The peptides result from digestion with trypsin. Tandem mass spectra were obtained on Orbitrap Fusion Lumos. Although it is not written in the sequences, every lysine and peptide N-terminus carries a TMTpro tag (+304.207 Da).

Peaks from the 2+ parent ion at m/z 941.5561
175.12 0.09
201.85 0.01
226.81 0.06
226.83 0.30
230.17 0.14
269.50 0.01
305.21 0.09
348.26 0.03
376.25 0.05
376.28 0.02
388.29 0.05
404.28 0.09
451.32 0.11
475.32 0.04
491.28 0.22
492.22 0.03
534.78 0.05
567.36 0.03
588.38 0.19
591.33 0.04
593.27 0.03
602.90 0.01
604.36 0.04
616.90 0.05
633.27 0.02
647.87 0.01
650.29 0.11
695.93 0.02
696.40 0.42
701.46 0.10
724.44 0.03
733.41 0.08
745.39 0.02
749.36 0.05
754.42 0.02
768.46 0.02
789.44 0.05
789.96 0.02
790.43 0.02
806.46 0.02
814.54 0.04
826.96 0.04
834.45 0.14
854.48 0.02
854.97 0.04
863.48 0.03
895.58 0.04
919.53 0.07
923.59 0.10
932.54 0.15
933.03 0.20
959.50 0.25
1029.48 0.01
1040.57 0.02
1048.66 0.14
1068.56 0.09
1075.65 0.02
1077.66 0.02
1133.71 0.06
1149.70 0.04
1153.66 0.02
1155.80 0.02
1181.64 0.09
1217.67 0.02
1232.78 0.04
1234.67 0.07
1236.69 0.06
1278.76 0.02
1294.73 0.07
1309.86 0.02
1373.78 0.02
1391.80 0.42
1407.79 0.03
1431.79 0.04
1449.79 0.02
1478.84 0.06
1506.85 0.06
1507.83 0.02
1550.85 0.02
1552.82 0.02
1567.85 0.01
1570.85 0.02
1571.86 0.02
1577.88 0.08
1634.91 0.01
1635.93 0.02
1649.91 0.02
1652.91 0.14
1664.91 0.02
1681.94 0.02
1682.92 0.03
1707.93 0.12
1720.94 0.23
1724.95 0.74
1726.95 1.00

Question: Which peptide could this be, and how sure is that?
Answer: VAEETPHLIHK
Probability correct: 99%

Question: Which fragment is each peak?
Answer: 451.32 [y1], 588.38 [y2], 701.46 [y3], 814.54 [y4], 1048.66 [y6], 1149.70 [y7], 1278.76 [y8], 1407.79 [y9], 1478.84 [y10], 404.28 [b1], 475.32 [b2], 604.36 [b3], 733.41 [b4], 834.45 [b5], 1068.56 [b7], 534.78 [b7++], 1181.64 [b8], 591.33 [b8++], 1294.73 [b9], 647.87 [b9++], 1431.79 [b10], 376.28 [a1], 806.46 [a5], 1040.57 [a7], 1153.66 [a8], 305.21 [intact tag]

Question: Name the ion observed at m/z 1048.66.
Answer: The annotation at m/z 1048.66 is y6, which stands for the last 6 residues (PHLIHK), charge 1+.